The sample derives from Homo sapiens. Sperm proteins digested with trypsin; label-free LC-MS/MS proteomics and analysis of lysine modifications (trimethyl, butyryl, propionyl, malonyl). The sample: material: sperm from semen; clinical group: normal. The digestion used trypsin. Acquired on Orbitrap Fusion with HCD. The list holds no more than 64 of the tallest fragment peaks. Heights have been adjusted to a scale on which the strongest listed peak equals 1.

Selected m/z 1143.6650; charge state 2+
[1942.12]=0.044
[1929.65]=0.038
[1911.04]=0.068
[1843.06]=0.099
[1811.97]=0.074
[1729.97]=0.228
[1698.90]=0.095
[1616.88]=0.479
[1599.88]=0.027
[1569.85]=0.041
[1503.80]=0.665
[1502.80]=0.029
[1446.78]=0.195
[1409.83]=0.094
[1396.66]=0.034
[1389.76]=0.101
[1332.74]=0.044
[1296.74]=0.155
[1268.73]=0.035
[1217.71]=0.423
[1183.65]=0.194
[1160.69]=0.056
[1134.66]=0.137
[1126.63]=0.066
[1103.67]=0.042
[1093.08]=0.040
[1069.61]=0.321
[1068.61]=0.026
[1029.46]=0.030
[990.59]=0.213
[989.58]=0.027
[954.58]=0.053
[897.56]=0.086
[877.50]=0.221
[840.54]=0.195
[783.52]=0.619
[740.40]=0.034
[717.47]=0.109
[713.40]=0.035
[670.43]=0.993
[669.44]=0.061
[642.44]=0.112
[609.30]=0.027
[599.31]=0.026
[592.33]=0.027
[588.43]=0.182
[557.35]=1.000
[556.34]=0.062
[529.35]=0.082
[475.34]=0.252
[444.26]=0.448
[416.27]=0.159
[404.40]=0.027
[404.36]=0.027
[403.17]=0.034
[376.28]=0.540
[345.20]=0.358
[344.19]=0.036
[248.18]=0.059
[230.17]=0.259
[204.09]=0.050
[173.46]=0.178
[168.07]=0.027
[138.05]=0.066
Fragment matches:
230.17: tag ion
345.20: b1
376.28: y1
403.17: internal LC(cam)E
416.27: a2
444.26: b2
475.34: y2
529.35: a3
557.35: b3
588.43: y3
642.44: a4
670.43: b4
717.47: y4
783.52: b5
840.54: b6
877.50: y5
897.56: b7
954.58: b8
990.59: y6
1069.61: b9
1103.67: y7
1126.63: b10
1134.66: precursor-H2O(2+)
1160.69: y8
1183.65: b11
1217.71: y9
1268.73: a12
1296.74: b12
1332.74: y10
1389.76: y11
1409.83: b13
1446.78: y12
1503.80: y13
1569.85: b14
1616.88: y14
1698.90: b15
1729.97: y15
1811.97: b16
1843.06: y16
1911.04: b17
1942.12: y17
Match: (tmt)-DVLILGGGDGGILC(cam)EIVK(tmt), secure
Chemical formula: C96[13C]8H178N22[15N]2O30S
Monoisotopic mass: 2285.3070 Da
Matched intensity: 91%
Cleavages seen: 17 of 17
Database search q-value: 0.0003
Organism: Homo sapiens
Order not fixed by the main ion series: none